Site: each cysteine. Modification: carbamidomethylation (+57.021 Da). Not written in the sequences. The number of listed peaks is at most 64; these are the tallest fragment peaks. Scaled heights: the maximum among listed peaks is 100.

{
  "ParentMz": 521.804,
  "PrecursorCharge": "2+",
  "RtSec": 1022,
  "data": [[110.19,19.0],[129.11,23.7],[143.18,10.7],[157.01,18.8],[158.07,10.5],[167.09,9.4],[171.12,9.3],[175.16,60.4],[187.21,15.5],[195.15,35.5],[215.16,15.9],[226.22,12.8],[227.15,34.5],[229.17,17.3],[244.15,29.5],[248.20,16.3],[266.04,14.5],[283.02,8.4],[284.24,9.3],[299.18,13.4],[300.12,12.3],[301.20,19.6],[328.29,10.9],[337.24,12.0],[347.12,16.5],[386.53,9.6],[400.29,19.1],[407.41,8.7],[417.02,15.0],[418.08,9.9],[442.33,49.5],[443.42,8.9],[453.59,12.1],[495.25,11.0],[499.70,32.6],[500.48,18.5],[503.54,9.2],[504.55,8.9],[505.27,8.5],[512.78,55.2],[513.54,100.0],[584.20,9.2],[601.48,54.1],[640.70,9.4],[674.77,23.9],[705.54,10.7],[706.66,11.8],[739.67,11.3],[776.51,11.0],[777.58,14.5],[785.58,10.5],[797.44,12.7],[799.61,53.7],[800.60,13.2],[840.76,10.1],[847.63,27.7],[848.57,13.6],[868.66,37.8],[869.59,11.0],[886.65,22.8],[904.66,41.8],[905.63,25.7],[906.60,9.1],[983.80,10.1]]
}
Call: SRPTVVVER - 75%; else RTITEPVAR - 10%
Precursor neutral mass: 1041.593 Da
Ion assignments for the first candidate:
y1	175.16
parent-H2O++	512.78
y5	601.48
y7	799.61
b4	442.33
b8	868.66
b2-NH3	227.15
b2	244.15
y7++	400.29
y7 isotope	800.60
b2-H2O	226.22
b7	739.67
b8 isotope	869.59
b4 isotope	443.42

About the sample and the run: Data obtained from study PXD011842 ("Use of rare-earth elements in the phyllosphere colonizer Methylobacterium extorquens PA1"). Taxon: Methylorubrum extorquens PA1. enzyme=trypsin. The spectra come from Orbitrap Fusion, and fragmentation was by HCD. MS2 resolution: low (0.5 m/z tolerance).